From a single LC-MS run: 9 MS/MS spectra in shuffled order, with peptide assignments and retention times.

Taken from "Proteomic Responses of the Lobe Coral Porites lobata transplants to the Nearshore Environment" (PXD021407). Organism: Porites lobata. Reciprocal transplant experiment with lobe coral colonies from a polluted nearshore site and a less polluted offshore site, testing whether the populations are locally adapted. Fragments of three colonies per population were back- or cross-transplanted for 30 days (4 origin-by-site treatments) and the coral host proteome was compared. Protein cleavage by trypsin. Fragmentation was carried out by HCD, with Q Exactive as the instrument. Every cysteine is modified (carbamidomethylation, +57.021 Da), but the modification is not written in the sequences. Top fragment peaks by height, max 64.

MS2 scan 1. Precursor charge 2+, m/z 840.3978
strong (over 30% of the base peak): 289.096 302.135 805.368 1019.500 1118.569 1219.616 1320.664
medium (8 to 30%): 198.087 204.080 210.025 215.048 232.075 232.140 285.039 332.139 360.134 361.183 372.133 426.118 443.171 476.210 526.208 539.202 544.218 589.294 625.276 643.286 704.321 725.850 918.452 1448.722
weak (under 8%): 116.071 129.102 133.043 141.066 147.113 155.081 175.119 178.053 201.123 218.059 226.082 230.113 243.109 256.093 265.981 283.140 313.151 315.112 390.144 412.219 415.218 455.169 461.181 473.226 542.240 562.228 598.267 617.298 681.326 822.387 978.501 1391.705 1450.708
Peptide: ACGATTVTITDIDEGR (99%)
Peak assignments: 175.119 is y1; 232.140 is y2; 361.183 is y3; 476.210 is y4; 589.294 is y5; 704.321 is y6; 805.368 is y7; 918.452 is y8; 1019.500 is y9; 1118.569 is y10; 1219.616 is y11; 1320.664 is y12; 1391.705 is y13; 1448.722 is y14; 232.075 is b2; 289.096 is b3; 360.134 is b4; 461.181 is b5; 562.228 is b6; 443.171 is b5-H2O; 544.218 is b6-H2O; 643.286 is b7-H2O; 204.080 is a2; 332.139 is a4; 201.123 is internal TV; 218.059 is internal CG; 230.113 is internal GAT; 390.144 is internal CGAT; 133.043 is Imm-C(cam)
Recorded at 50.0 min

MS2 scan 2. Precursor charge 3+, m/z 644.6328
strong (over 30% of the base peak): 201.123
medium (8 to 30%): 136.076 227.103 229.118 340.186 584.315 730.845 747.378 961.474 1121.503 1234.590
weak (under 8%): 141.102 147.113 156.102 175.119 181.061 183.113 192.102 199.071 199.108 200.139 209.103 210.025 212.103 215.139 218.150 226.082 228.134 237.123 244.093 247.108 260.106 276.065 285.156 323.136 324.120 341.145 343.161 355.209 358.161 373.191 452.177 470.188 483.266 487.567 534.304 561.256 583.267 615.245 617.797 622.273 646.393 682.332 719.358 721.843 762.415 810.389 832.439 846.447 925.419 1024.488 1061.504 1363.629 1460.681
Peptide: DIENPEICDVYTQHAK (99%)
Peak assignments: 147.113 is y1; 218.150 is y2; 355.209 is y3; 483.266 is y4; 584.315 is y5; 747.378 is y6; 846.447 is y7; 961.474 is y8; 1121.503 is y9; 561.256 is y9²⁺; 1234.590 is y10; 617.797 is y10²⁺; 1363.629 is y11; 1460.681 is y12; 730.845 is y12²⁺; 229.118 is b2; 358.161 is b3; 200.139 is y2-H2O; 721.843 is y12-H2O²⁺; 201.123 is a2; 199.108 is internal PE-CO; 209.103 is internal HA; 212.103 is internal NP; 226.082 is internal EN-H2O; 227.103 is internal PE; 244.093 is internal EN; 276.065 is internal CD; 323.136 is internal ENP-H2O; 340.186 is internal PEI; 341.145 is internal ENP; 470.188 is internal ENPE; 615.245 is internal PEICD; 136.076 is Imm-Y
Recorded at 49.1 min

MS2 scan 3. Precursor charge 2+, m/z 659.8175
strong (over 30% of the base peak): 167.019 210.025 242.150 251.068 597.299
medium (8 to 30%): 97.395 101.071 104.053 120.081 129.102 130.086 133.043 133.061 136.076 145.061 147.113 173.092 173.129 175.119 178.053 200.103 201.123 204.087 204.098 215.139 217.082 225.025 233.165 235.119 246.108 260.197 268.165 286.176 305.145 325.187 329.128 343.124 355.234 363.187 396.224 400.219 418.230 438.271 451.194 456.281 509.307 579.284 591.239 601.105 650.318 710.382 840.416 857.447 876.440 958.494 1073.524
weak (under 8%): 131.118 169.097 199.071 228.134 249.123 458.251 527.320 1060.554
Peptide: SGTDTFIPHTDK (99%)
Peak assignments: 147.113 is y1; 363.187 is y3; 597.299 is y5; 710.382 is y6; 857.447 is y7; 958.494 is y8; 1073.524 is y9; 145.061 is b2; 246.108 is b3; 129.102 is y1-H2O; 130.086 is y1-NH3; 579.284 is y5-H2O; 343.124 is b4-H2O; 591.239 is b6-H2O; 451.194 is internal PHTD; 120.081 is Imm-F
Recorded at 37.3 min

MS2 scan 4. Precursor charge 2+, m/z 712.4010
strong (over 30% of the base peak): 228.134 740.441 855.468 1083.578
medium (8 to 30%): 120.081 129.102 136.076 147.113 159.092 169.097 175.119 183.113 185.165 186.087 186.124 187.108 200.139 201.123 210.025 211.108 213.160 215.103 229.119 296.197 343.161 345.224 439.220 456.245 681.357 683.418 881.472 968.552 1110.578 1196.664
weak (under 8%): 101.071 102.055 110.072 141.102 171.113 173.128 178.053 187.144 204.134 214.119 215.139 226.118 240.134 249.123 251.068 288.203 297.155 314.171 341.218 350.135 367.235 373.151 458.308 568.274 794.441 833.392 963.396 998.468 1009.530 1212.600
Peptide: INLDLDGPQIGIR (99%)
Peak assignments: 175.119 is y1; 288.203 is y2; 345.224 is y3; 458.308 is y4; 683.418 is y6; 740.441 is y7; 855.468 is y8; 968.552 is y9; 1083.578 is y10; 1196.664 is y11; 228.134 is b2; 341.218 is b3; 456.245 is b4; 211.108 is b2-NH3; 439.220 is b4-NH3; 200.139 is a2; 171.113 is internal IG; 201.123 is internal LD-CO; 226.118 is internal PQ; 229.119 is internal LD; 343.161 is internal NLD; 101.071 is Imm-Q
Recorded at 65.9 min

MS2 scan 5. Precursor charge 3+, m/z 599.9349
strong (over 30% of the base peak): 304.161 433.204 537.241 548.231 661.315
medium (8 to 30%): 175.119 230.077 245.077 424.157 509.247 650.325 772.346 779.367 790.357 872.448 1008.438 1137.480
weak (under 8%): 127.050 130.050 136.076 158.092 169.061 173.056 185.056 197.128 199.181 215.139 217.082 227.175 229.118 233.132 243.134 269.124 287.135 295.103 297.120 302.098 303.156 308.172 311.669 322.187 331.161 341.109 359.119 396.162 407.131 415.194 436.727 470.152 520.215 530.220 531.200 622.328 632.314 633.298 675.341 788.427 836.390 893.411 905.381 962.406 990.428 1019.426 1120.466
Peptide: DNGHLIEGGDEIDEER (99%)
Peak assignments: 175.119 is y1; 304.161 is y2; 433.204 is y3; 548.231 is y4; 661.315 is y5; 331.161 is y5²⁺; 790.357 is y6; 905.381 is y7; 962.406 is y8; 1019.426 is y9; 230.077 is b2; 424.157 is b4; 537.241 is b5; 269.124 is b5²⁺; 650.325 is b6; 779.367 is b7; 836.390 is b8; 893.411 is b9; 1008.438 is b10; 1137.480 is b11; 158.092 is y1-NH3; 287.135 is y2-NH3; 415.194 is y3-H2O; 530.220 is y4-H2O; 531.200 is y4-NH3; 772.346 is y6-H2O; 407.131 is b4-NH3; 520.215 is b5-NH3; 632.314 is b6-H2O; 633.298 is b6-NH3; 990.428 is b10-H2O; 396.162 is a4; 509.247 is a5; 622.328 is a6; 173.056 is internal GD; 199.181 is internal LI-CO; 215.139 is internal IE-CO; 217.082 is internal DE-CO; 227.175 is internal LI; 229.118 is internal ID; 243.134 is internal IE; 245.077 is internal DE; 302.098 is internal GDE; 308.172 is internal GHL; 359.119 is internal EGGD
Recorded at 41.5 min

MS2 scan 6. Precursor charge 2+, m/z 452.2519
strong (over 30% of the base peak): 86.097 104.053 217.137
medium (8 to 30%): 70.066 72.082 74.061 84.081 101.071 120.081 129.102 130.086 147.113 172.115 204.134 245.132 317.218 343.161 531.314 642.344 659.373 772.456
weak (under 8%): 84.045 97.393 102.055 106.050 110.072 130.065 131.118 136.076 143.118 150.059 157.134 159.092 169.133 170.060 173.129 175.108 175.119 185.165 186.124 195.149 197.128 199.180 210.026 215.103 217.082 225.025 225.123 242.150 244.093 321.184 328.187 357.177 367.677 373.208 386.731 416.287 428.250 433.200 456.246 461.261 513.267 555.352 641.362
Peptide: MLQDVLGK (99%)
Peak assignments: 147.113 is y1; 204.134 is y2; 317.218 is y3; 416.287 is y4; 531.314 is y5; 659.373 is y6; 772.456 is y7; 386.731 is y7²⁺; 245.132 is b2; 129.102 is y1-H2O; 130.086 is y1-NH3; 186.124 is y2-H2O; 641.362 is y6-H2O; 642.344 is y6-NH3; 321.184 is y6-H2O²⁺; 217.137 is a2; 215.103 is internal DV; 242.150 is internal LQ; 244.093 is internal QD; 328.187 is internal DVL; 343.161 is internal QDV; 357.177 is internal LQD; 456.246 is internal LQDV; 72.082 is Imm-V; 84.045 is Imm-Q-NH3; 84.081 is Imm-K-NH3; 86.097 is Imm-L/I; 101.071 is Imm-Q; 104.053 is Imm-M
Recorded at 47.4 min

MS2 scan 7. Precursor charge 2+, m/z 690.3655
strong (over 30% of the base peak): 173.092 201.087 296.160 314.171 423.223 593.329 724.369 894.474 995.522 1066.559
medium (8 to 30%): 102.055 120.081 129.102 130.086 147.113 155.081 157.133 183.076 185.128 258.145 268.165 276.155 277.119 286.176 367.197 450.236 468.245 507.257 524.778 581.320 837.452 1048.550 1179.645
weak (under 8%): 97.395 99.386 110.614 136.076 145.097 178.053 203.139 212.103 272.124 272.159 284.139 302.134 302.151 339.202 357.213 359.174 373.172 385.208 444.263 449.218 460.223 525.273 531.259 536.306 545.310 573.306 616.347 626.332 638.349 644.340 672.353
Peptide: EALATGLMGIFEK (99%)
Peak assignments: 147.113 is y1; 276.155 is y2; 423.223 is y3; 536.306 is y4; 593.329 is y5; 724.369 is y6; 837.452 is y7; 894.474 is y8; 995.522 is y9; 1066.559 is y10; 1179.645 is y11; 201.087 is b2; 314.171 is b3; 385.208 is b4; 129.102 is y1-H2O; 130.086 is y1-NH3; 258.145 is y2-H2O; 1048.550 is y10-H2O; 524.778 is y10-H2O²⁺; 581.320 is y11-H2O²⁺; 183.076 is b2-H2O; 296.160 is b3-H2O; 367.197 is b4-H2O; 468.245 is b5-H2O; 638.349 is b7-H2O; 102.055 is a1; 173.092 is a2; 286.176 is a3; 357.213 is a4; 157.133 is internal AL-CO; 185.128 is internal AL; 272.159 is internal TGL; 277.119 is internal FE; 302.151 is internal GLM; 359.174 is internal GLMG; 449.218 is internal MGIF; 120.081 is Imm-F
Recorded at 82.6 min

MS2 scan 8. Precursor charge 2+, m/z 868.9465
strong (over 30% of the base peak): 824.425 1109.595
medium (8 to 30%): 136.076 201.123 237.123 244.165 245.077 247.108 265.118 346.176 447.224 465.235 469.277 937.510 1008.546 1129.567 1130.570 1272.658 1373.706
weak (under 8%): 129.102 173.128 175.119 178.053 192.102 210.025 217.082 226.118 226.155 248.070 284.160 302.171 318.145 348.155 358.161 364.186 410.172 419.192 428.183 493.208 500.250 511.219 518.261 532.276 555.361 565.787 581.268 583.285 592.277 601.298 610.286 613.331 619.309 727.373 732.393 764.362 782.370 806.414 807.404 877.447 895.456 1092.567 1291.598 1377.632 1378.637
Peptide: YTVTYTALPNGSPQPK (99%)
Peak assignments: 244.165 is y2; 469.277 is y4; 613.331 is y6; 727.373 is y7; 824.425 is y8; 937.510 is y9; 1008.546 is y10; 1109.595 is y11; 1272.658 is y12; 1373.706 is y13; 265.118 is b2; 364.186 is b3; 465.235 is b4; 129.102 is y1-H2O; 226.155 is y2-H2O; 806.414 is y8-H2O; 807.404 is y8-NH3; 1092.567 is y11-NH3; 247.108 is b2-H2O; 346.176 is b3-H2O; 447.224 is b4-H2O; 610.286 is b5-H2O; 782.370 is b7-H2O; 895.456 is b8-H2O; 237.123 is a2; 173.128 is internal TV-CO; 201.123 is internal TV; 226.118 is internal PQ; 284.160 is internal TVT-H2O; 302.171 is internal TVT; 581.268 is internal PNGSPQ; 136.076 is Imm-Y
Recorded at 48.7 min

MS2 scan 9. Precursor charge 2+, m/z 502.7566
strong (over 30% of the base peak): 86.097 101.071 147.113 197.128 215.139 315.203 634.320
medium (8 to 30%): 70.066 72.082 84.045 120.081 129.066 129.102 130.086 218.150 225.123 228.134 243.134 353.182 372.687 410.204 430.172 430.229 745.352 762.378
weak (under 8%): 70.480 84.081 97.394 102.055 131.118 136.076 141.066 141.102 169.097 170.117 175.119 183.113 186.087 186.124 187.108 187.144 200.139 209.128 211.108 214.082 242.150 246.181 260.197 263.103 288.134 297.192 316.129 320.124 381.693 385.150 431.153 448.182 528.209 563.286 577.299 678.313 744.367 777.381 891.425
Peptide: EIQGFDPAK (99%)
Peak assignments: 147.113 is y1; 218.150 is y2; 315.203 is y3; 430.229 is y4; 577.299 is y5; 634.320 is y6; 762.378 is y7; 381.693 is y7²⁺; 243.134 is b2; 129.102 is y1-H2O; 130.086 is y1-NH3; 200.139 is y2-H2O; 297.192 is y3-H2O; 744.367 is y7-H2O; 745.352 is y7-NH3; 372.687 is y7-H2O²⁺; 225.123 is b2-H2O; 353.182 is b3-H2O; 410.204 is b4-H2O; 102.055 is a1; 215.139 is a2; 141.102 is internal PA-CO; 169.097 is internal PA; 186.087 is internal QG; 242.150 is internal IQ; 263.103 is internal FD; 320.124 is internal GFD; 448.182 is internal QGFD; 70.066 is Imm-P; 84.045 is Imm-E-H2O; 84.081 is Imm-K-NH3; 86.097 is Imm-L/I; 101.071 is Imm-Q; 120.081 is Imm-F
Recorded at 39.3 min